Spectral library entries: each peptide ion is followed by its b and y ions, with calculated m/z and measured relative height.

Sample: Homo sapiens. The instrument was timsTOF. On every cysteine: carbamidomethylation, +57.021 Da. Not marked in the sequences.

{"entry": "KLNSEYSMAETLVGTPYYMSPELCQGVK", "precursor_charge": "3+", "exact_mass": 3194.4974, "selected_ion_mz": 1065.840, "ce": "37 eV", "moz": [246.181,431.261,509.255,572.304,591.292,627.787,656.307,684.329,704.376,733.863,735.367,762.374,786.365,812.898,822.399,836.889,865.400,914.934,930.471,942.956,953.440,971.476,1017.503,1024.488,1090.008,1133.524,1148.544,1153.519,1246.572,1303.114,1311.607,1312.608,1367.651,1466.720,1474.671,1523.741,1571.723,1624.789], "height": [187,237,205,311,124,318,212,378,484,1000,141,244,332,431,212,297,279,148,512,191,166,293,297,318,520,258,152,159,219,244,148,131,216,247,191,191,194,187], "ann": ["y2","y4","y9++","b5","y5","b11++","y11++","b12++","y6","b13++","b6","b14++","y13++","b15++","b7","y14++","y15++","y16++","y8","b17++","b8","y17++","y9","b18++","b19++","b20++","y10","b10","b22++","b23++","y11","y23++","b12","b13","y12","b14","y13","b15"]}

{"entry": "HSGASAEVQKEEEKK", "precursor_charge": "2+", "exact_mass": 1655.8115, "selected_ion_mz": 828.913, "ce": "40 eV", "moz": [275.208,640.269,867.396,918.489,1017.557], "height": [1000,840,294,370,664], "ann": ["y2","b7","b9","y7","y8"]}

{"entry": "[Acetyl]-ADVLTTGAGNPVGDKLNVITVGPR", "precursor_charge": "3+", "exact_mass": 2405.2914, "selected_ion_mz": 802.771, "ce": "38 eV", "moz": [229.082,328.150,329.193,428.256,428.262,441.234,529.309,542.282,548.846,606.359,634.870,642.393,643.330,684.404,700.351,732.930,741.462,771.388,789.952,818.462,828.410,833.426,853.981,855.505,882.492,882.960,933.016,939.502,968.589,983.539,990.026,1039.560,1040.081,1068.071,1089.616,1096.684,1211.711,1268.732,1367.801,1464.853,1578.896], "height": [127,540,163,158,143,492,223,353,195,192,185,173,58,128,83,112,140,118,263,188,115,140,160,115,1000,128,600,217,72,362,100,83,247,130,130,88,108,55,68,70,53], "ann": ["b2","b3","y3","y8++","y4","b4","y5","b5","y10++","y11++","y12++","y6","b6","y13++","b7","y14++","y7","b8","y15++","y16++","b9","b17++","y17++","y8","y18++","b18++","y19++","b19++","y9","y20++","b20++","b21++","y21++","b22++","y22++","y10","y11","y12","y13","y14","y15"]}

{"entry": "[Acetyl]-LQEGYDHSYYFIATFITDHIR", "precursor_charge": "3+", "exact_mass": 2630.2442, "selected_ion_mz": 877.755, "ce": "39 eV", "moz": [284.160,288.203,413.203,425.262,443.190,451.248,470.225,501.772,537.291,540.289,568.238,593.833,633.288,641.337,649.770,667.367,723.304,748.315,754.421,779.846,815.365,865.888,873.946,901.489,942.476,999.989,1002.537,1046.489,1073.574,1110.031,1135.469,1174.553,1186.658,1298.532,1333.726,1445.601,1496.790,1558.685], "height": [285,388,577,288,214,416,416,445,473,278,544,538,164,961,737,132,438,178,366,352,1000,324,334,110,548,253,149,253,199,206,167,395,306,178,206,395,85,288], "ann": ["b2","y2","b3","y3","b7++","y7++","b4","y8++","y9++","y4","b9++","y10++","b5","y5","b10++","y11++","b11++","b6","y6","b12++","b13++","b14++","y14++","y7","y15++","y16++","y8","b17++","y9","y18++","b9","y19++","y10","b10","y11","b11","y12","b12"]}

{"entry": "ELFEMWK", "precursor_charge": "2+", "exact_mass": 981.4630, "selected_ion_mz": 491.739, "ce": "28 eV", "moz": [243.134,333.192,464.233,519.245,593.275,650.285,740.344,836.365,853.428], "height": [402,327,843,258,369,480,1000,301,343], "ann": ["b2","y2","y3","b4","y4","b5","y5","b6","y6"]}

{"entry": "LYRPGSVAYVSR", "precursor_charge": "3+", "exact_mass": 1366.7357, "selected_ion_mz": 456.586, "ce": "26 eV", "moz": [262.151,277.155,294.169,337.685,361.219,387.219,422.737,433.256,468.251,524.283,546.301,587.330,595.320,597.319,627.833,674.362,694.388,773.430,838.442,844.468,935.495], "height": [133,178,86,180,440,221,311,133,258,1000,212,103,386,296,592,500,290,157,165,94,88], "ann": ["y2","b2","b5++","b6++","y3","b7++","b8++","b3","y9++","y4","y10++","b5","y5","b11++","y11++","b6","y6","b7","y8","b8","y9"]}

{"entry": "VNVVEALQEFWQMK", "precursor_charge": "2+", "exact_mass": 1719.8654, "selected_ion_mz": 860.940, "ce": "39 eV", "moz": [214.119,278.153,313.187,406.212,412.255,541.298,592.291,612.335,725.419,739.360,868.402,982.520,996.461,1109.545,1129.589,1180.582,1309.625,1408.693], "height": [862,406,398,642,521,431,415,772,1000,528,650,390,561,455,561,342,317,252], "ann": ["b2","y2","b3","y3","b4","b5","y4","b6","b7","y5","y6","b9","y7","y8","b10","y9","y10","y11"]}

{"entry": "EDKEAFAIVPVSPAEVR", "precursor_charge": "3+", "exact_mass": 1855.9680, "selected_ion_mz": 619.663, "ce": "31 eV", "moz": [427.740,571.320,658.352,757.420,791.357,792.401,854.473,904.441,953.541,1003.509], "height": [819,244,638,472,575,590,968,1000,378,472], "ann": ["y8++","y5","y6","y7","b7","b15++","y8","b8","y9","b9"]}

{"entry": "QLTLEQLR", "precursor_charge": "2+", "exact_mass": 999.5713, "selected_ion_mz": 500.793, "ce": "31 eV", "moz": [242.150,288.203,343.198,416.262,545.304,585.324,658.388,759.436,872.520], "height": [159,171,238,310,701,196,277,1000,67], "ann": ["b2","y2","b3","y3","y4","b5","y5","y6","y7"]}